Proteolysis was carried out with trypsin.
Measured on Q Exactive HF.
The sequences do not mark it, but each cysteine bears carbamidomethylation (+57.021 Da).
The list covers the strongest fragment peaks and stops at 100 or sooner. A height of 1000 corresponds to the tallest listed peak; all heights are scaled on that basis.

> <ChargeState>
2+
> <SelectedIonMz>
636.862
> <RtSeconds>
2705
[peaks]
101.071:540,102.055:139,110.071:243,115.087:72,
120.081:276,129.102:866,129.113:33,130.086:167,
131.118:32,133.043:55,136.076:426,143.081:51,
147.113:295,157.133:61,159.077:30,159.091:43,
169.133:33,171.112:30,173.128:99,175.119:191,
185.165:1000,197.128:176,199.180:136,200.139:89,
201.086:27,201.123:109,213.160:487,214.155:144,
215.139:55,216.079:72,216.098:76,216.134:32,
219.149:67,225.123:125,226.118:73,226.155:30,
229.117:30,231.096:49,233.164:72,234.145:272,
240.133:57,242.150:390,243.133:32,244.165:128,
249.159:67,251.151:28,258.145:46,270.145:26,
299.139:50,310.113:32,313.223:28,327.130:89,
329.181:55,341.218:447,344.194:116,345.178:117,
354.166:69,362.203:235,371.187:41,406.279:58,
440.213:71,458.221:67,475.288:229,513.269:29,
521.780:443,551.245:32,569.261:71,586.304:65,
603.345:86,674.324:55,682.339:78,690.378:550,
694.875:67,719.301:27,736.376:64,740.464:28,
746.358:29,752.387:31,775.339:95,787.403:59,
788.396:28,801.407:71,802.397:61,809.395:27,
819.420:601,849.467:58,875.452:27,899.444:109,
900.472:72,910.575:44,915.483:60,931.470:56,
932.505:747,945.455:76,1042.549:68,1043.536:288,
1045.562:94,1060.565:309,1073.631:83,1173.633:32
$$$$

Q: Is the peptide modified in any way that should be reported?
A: No, none to report.

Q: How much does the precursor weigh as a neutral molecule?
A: 1271.709 Da = 2 × (m/z − 1.00728).

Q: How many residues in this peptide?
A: Residues: 11.

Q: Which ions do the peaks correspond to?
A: y1 +K at 147.113; y2 +S at 234.145; y3 +Q at 362.203; y4 +I at 475.288; y5 +Q at 603.345; y6 +S at 690.378; y7 +E at 819.420; y8 +L at 932.505; y9 +Q at 1060.565; b2 +VL at 213.160; b3 +Q at 341.218; y1-H2O at 129.102; y1-NH3 at 130.086; y2-H2O at 216.134; y3-H2O at 344.194; y3-NH3 at 345.178; y7-H2O at 801.407; y7-NH3 at 802.397; y8-NH3 at 915.483; y9-H2O at 1042.549; y9-NH3 at 1043.536; y9-H2O(2+) at 521.780; a2 at 185.165; a3 at 313.223; internal-LQ-CO at 214.155; internal-LE-CO at 215.139; internal-SQ at 216.098; internal-LE-H2O at 225.123; internal-LQ at 242.150; internal-LE at 243.133; internal-SQI at 329.181; imm. Q at 101.071; imm. E at 102.055

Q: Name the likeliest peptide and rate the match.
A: {"VLQLESQIQSK": "99%"}

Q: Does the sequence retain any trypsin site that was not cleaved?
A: Missed cleavages: none.

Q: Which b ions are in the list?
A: b2 and b3.